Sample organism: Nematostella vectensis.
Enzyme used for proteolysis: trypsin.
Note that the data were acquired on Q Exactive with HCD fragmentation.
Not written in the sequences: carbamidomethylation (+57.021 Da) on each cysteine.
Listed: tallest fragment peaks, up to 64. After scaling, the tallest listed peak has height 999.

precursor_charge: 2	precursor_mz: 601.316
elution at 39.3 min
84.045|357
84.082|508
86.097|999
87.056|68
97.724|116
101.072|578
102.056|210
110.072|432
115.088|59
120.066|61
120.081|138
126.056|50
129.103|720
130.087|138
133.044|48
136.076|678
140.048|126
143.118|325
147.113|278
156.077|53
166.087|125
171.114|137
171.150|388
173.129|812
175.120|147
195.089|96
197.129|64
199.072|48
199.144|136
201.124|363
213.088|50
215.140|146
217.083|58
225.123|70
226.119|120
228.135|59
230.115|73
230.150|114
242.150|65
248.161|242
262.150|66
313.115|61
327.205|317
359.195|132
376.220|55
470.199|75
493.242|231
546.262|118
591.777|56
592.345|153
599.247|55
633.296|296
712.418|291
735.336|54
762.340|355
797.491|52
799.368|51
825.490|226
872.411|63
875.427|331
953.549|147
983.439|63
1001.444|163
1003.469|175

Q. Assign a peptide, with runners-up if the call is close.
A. VVQIESGEGQR [high, 99%]

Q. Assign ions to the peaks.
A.
84.045: immonium E-H2O
86.097: immonium L/I
101.072: immonium Q
102.056: immonium E
171.150: a2
175.120: y1
199.144: b2
327.205: b3
493.242: y9-H2O²⁺
546.262: y5
633.296: y6
762.340: y7
875.427: y8
1003.469: y9

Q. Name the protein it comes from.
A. Tudor domain-containing protein (NEMVEDRAFT_v1g246510, A7SP53), residues 2345 to 2355; the same sequence is also encoded elsewhere (other genes: 1).

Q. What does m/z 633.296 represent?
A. The signal at m/z 633.296 corresponds to y6, namely the last 6 residues (SGEGQR), charge 1+.

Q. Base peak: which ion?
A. The ion observed at m/z 86.097 is immonium L/I. It represents the immonium ion of leucine or isoleucine.